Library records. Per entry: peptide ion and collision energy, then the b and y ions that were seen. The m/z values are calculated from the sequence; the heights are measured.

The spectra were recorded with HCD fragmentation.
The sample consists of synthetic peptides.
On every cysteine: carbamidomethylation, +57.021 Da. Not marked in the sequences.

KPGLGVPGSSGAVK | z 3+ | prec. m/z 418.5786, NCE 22
[147.11, 0.02] "y1",
[226.15, 0.01] "b2",
[231.14, 0.01] "y5++",
[246.18, 0.01] "y2",
[274.66, 0.01] "y6++",
[276.68, 0.01] "b6++",
[283.18, 0.01] "b3",
[317.22, 0.01] "y3",
[351.69, 1.00] "y8++",
[353.72, 0.01] "b8++",
[374.24, 0.02] "y4",
[396.26, 0.03] "b4",
[401.23, 0.01] "y9++",
[453.28, 0.17] "b5",
[461.27, 0.02] "y5",
[548.30, 0.04] "y6",
[552.35, 0.48] "b6",
[563.32, 0.01] "y13++",
[605.33, 0.13] "y7",
[702.38, 0.17] "y8",
[706.42, 0.01] "b8",
[793.46, 0.01] "b9"

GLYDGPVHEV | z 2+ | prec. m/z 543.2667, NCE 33
[118.09, 0.05] "y1",
[171.11, 0.33] "b2",
[247.13, 0.02] "y2",
[319.17, 0.03] "y6++",
[334.18, 0.08] "b3",
[384.19, 1.00] "y3",
[449.20, 0.03] "b4",
[458.21, 0.05] "y8++",
[483.26, 0.05] "y4",
[506.22, 0.25] "b5",
[580.31, 0.22] "y5",
[637.33, 0.96] "y6",
[752.36, 0.79] "y7",
[915.42, 0.53] "y8"

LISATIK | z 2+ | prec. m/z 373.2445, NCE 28
[147.11, 0.14] "y1",
[227.18, 0.13] "b2",
[260.20, 0.09] "y2",
[361.24, 0.06] "y3",
[432.28, 0.03] "y4",
[519.31, 1.00] "y5",
[632.40, 0.22] "y6"

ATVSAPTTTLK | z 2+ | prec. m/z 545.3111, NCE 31
[147.11, 0.09] "y1",
[173.09, 0.24] "b2",
[260.20, 0.04] "y2",
[272.16, 0.01] "b3",
[330.70, 0.10] "y6++",
[359.19, 0.05] "b4",
[361.24, 0.07] "y3",
[366.22, 0.02] "y7++",
[430.23, 0.01] "b5",
[462.29, 0.04] "y4",
[563.34, 0.02] "y5",
[660.39, 0.81] "y6",
[731.43, 0.35] "y7",
[818.46, 1.00] "y8",
[917.53, 0.41] "y9"

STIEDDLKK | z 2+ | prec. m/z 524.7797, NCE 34
[147.11, 0.18] "y1",
[189.09, 0.60] "b2",
[275.21, 0.32] "y2",
[302.17, 0.03] "b3",
[309.68, 0.01] "y5++",
[374.20, 0.01] "y6++",
[388.29, 0.25] "y3",
[430.74, 0.32] "y7++",
[451.73, 0.01] "b8++",
[481.26, 0.11] "y8++",
[503.32, 0.18] "y4",
[546.24, 0.01] "b5",
[618.35, 0.40] "y5",
[661.27, 0.02] "b6",
[747.39, 1.00] "y6",
[774.35, 0.01] "b7",
[860.47, 0.69] "y7",
[902.45, 0.01] "b8",
[961.52, 0.03] "y8"

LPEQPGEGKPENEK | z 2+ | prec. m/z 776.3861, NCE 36
[147.11, 0.08] "y1",
[211.14, 0.21] "b2",
[276.16, 0.03] "y2",
[340.19, 0.21] "b3",
[390.20, 0.13] "y3",
[468.25, 0.18] "b4",
[519.24, 0.02] "y4",
[542.77, 0.11] "y10++",
[616.29, 0.87] "y5",
[719.84, 0.14] "y13++",
[744.39, 0.05] "y6",
[801.41, 0.20] "y7",
[930.45, 0.03] "y8",
[936.48, 0.02] "b9",
[987.47, 0.13] "y9",
[1084.53, 1.00] "y10",
[1341.63, 0.02] "y12"

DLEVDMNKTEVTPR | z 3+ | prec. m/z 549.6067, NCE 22
[229.12, 0.35] "b2",
[358.16, 0.21] "b3",
[373.22, 0.03] "y3",
[457.23, 0.03] "b4",
[472.29, 0.12] "y4",
[472.76, 0.03] "y8++",
[538.28, 0.08] "y9++",
[595.80, 0.43] "y10++",
[601.33, 0.06] "y5",
[645.33, 0.65] "y11++",
[702.38, 0.06] "y6",
[709.85, 1.00] "y12++"

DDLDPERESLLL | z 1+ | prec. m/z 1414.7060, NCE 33
[459.17, 0.01] "b4",
[556.22, 0.01] "b5",
[730.45, 0.06] "y6",
[841.37, 0.01] "b7",
[956.54, 1.00] "y8",
[970.41, 0.01] "b8",
[1057.44, 0.01] "b9",
[1071.57, 0.01] "y9",
[1184.65, 0.11] "y10",
[1283.61, 0.01] "b11",
[1299.68, 0.05] "y11"

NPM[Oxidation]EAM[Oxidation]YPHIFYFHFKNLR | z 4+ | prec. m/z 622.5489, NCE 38
[175.12, 0.32] "y1",
[212.10, 0.10] "b2",
[288.20, 0.05] "y2",
[339.21, 0.17] "y5++",
[402.25, 0.28] "y3",
[407.74, 0.29] "y6++",
[481.27, 0.15] "y7++",
[507.94, 0.13] "y11+++",
[530.34, 0.66] "y4",
[540.29, 0.20] "y12+++",
[562.80, 0.13] "y8++",
[594.65, 0.04] "y13+++",
[636.34, 0.44] "y9++",
[677.41, 1.00] "y5",
[692.88, 0.33] "y10++",
[761.41, 0.32] "y11++",
[809.94, 0.37] "y12++",
[814.47, 0.43] "y6",
[891.47, 0.06] "y13++",
[961.54, 0.30] "y7",
[1124.60, 0.23] "y8",
[1271.67, 0.41] "y9",
[1384.75, 0.11] "y10"

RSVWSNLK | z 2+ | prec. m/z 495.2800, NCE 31
[147.11, 0.41] "y1",
[244.14, 0.01] "b2",
[260.20, 0.19] "y2",
[265.15, 0.06] "b4++",
[308.66, 0.01] "b5++",
[343.21, 0.12] "b3",
[365.69, 0.02] "b6++",
[374.24, 0.04] "y3",
[422.23, 0.02] "b7++",
[461.27, 0.05] "y4",
[529.29, 0.20] "b4",
[616.32, 0.20] "b5",
[647.35, 0.04] "y5",
[730.36, 1.00] "b6",
[746.42, 0.02] "y6",
[833.45, 0.04] "y7",
[843.45, 0.32] "b7"

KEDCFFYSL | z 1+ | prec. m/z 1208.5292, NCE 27
[373.17, 0.04] "b3",
[533.20, 0.09] "b4",
[680.27, 0.31] "b5",
[827.34, 0.60] "b6",
[836.36, 0.06] "y6",
[990.40, 1.00] "b7",
[1077.43, 0.49] "b8"

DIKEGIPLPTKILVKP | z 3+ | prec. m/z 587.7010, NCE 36
[116.07, 1.00] "y1",
[229.12, 0.14] "b2",
[244.17, 0.15] "y2",
[328.68, 0.01] "b6++",
[343.23, 0.02] "y3",
[349.25, 0.01] "y6++",
[357.21, 0.02] "b3",
[377.21, 0.07] "b7++",
[448.30, 0.11] "y8++",
[456.32, 0.06] "y4",
[486.26, 0.08] "b4",
[504.84, 0.01] "y9++",
[543.28, 0.14] "b5",
[553.37, 0.29] "y10++",
[569.40, 0.02] "y5",
[656.36, 0.55] "b6",
[697.50, 0.02] "y6",
[702.94, 0.02] "y13++",
[753.41, 0.04] "b7",
[798.54, 0.05] "y7",
[866.50, 0.09] "b8",
[895.60, 0.17] "y8",
[1008.68, 0.02] "y9",
[1064.60, 0.02] "b10",
[1105.73, 0.02] "y10",
[1305.78, 0.01] "b12"

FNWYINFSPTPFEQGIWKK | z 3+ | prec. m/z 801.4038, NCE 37
[147.11, 0.11] "y1",
[262.12, 1.00] "b2",
[275.21, 0.15] "y2",
[448.20, 0.26] "b3",
[461.29, 0.21] "y3",
[518.28, 0.02] "y8++",
[566.81, 0.23] "y9++",
[574.37, 0.05] "y4",
[611.26, 0.06] "b4",
[617.33, 0.04] "y10++",
[631.39, 0.15] "y5",
[665.86, 0.05] "y11++",
[709.38, 0.05] "y12++",
[724.35, 0.03] "b5",
[759.45, 0.12] "y6",
[838.39, 0.03] "b6",
[888.49, 0.17] "y7",
[1035.56, 0.13] "y8",
[1132.61, 0.60] "y9",
[1233.66, 0.09] "y10",
[1330.72, 0.34] "y11",
[1417.75, 0.12] "y12",
[1564.82, 0.02] "y13"